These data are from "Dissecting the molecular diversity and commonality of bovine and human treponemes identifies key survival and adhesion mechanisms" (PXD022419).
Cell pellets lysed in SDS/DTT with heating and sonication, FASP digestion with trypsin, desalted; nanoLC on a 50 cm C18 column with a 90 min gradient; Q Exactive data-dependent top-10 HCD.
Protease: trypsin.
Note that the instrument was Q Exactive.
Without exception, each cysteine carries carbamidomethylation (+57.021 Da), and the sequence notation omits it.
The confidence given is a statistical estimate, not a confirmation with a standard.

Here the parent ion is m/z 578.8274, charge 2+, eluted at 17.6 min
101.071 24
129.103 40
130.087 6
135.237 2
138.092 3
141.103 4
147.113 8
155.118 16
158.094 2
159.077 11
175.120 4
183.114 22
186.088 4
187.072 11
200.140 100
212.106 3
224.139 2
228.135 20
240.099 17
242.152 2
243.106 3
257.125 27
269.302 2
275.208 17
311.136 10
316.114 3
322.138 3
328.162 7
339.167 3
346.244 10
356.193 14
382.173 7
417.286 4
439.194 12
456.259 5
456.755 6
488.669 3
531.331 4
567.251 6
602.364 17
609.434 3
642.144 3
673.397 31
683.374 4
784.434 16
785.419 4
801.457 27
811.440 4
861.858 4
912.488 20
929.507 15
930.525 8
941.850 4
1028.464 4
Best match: NLQQAANAAKK, very high, 99%
Mods: none | Molecular formula: C48H85N17O16 | Precursor error: +3.7 ppm | Explained intensity: 69% | Protein: Oxaloacetate decarboxylase alpha chain (oadA, A0A0B7GW12) | Order not shown by the fragments: N1-L2
Marked peaks: 101.071 -> Q immonium | 129.103 -> y1-H2O | 130.087 -> y1-NH3 | 147.113 -> y1 | 158.094 -> AN-CO internal | 186.088 -> AN internal | 200.140 -> a2 | 228.135 -> b2 | 242.152 -> LQ internal | 257.125 -> QQ internal | 275.208 -> y2 | 328.162 -> QQA internal | 339.167 -> b3-NH3 | 346.244 -> y3 | 356.193 -> b3 | 417.286 -> y4 | 456.755 -> y9-NH3++ | 531.331 -> y5 | 602.364 -> y6 | 673.397 -> y7 | 784.434 -> y8-NH3 | 801.457 -> y8 | 912.488 -> y9-NH3 | 929.507 -> y9